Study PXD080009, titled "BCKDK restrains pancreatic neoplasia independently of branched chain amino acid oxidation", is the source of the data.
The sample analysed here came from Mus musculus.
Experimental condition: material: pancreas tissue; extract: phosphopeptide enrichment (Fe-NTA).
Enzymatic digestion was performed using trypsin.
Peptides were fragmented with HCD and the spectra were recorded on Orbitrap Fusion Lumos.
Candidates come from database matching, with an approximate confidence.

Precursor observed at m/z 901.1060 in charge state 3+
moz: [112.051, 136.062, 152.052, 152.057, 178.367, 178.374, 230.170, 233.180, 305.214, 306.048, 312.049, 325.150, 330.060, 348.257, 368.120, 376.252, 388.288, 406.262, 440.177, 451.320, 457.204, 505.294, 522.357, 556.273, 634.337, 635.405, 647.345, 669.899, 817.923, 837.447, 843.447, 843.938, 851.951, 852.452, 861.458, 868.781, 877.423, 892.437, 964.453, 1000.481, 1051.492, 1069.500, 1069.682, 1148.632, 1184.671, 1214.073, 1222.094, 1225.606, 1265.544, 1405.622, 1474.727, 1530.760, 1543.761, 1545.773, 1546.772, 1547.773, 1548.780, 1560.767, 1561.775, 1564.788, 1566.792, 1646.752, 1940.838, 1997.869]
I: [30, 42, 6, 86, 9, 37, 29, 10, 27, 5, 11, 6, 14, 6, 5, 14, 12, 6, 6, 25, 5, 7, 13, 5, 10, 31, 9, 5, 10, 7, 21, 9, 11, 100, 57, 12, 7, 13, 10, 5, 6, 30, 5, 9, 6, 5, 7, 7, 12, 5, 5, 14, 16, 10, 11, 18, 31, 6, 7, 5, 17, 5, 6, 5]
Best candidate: [TMTpro]-AEEGGESEGDAS[Phospho]EK[TMTpro]DAK[TMTpro] [90%]
PTMs: a TMTpro tag on the N-terminus, phosphorylation on S12, a TMTpro tag on K14 and a TMTpro tag on K17
Formula: C90[13C]21H181N22[15N]6O46P
Mass error: +0.5 ppm
Explained intensity: 14%
Backbone bonds with an ion: 9 of 16
Order not shown by the fragments: G4-E6, E8-D10, A11-E13, K14-D15
Fragment ions: cleaved tag at 305.214, y1 at 451.320, b1 at 376.252, y2 at 522.357, b10 at 1265.544, b3 at 634.337, b7 at 964.453, b6 at 877.423, b2 at 505.294, a1 at 348.257, y4 at 1069.682, y7-H3PO4^2 at 669.899